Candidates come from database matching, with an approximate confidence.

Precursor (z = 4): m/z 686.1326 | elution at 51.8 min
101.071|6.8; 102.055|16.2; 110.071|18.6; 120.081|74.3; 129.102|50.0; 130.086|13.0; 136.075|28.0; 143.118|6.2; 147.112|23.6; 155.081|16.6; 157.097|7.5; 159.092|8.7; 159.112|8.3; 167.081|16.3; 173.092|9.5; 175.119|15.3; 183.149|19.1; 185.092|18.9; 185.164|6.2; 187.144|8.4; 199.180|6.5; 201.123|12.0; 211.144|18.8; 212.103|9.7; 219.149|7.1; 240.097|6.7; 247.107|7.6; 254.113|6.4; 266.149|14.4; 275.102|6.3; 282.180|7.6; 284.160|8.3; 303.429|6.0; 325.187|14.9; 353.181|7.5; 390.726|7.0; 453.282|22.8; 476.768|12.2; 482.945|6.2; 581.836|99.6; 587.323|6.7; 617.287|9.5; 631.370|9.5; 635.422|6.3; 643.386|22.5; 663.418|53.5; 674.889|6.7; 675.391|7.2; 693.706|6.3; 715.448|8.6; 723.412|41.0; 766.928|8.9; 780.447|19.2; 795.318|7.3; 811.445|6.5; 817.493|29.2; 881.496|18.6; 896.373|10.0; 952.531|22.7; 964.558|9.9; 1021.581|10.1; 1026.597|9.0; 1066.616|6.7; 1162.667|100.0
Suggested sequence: KPNIPLPGFGTSSPSVPIATHGQLLGR 99%
Chemical formula: C124H201N35O35 | Monoisotopic mass: 2740.5024 Da | Precursor error: -0.4 ppm | Backbone bonds with an ion: 15 of 26 | Precursor neutral mass: 2740.501 Da | Residues whose order the peaks leave open: K1-I4, P5-L6, P7-G8, T11-S12, P17-I18, G22-G26
Ions assigned:
- immonium Q, 101.071
- immonium H, 110.071
- immonium F, 120.081
- int(PG), 155.081
- int(SP-CO), 157.097
- int(SP-H2O), 167.081
- int(AT), 173.092
- y1, 175.119
- int(IP-CO), 183.149
- int(SP), 185.092
- int(IP), 211.144
- int(PN), 212.103
- int(PSV-H2O), 266.149
- int(PIA), 282.180
- int(PSV), 284.160
- int(PNI), 325.187
- y7^2, 390.726
- b4, 453.282
- y9^2, 476.768
- y11^2, 581.836
- y12^2, 631.370
- a6, 635.422
- y6, 643.386
- b6, 663.418
- y13^2, 674.889
- y13^2 iso1, 675.391
- y21^3, 693.706
- y14^2, 723.412
- y15^2, 766.928
- y7, 780.447
- b8, 817.493
- y8, 881.496
- y9, 952.531
- b9, 964.558
- b10, 1021.581
- y11, 1162.667

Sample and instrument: Protein cleavage by trypsin. Data acquired on Q Exactive HF-X.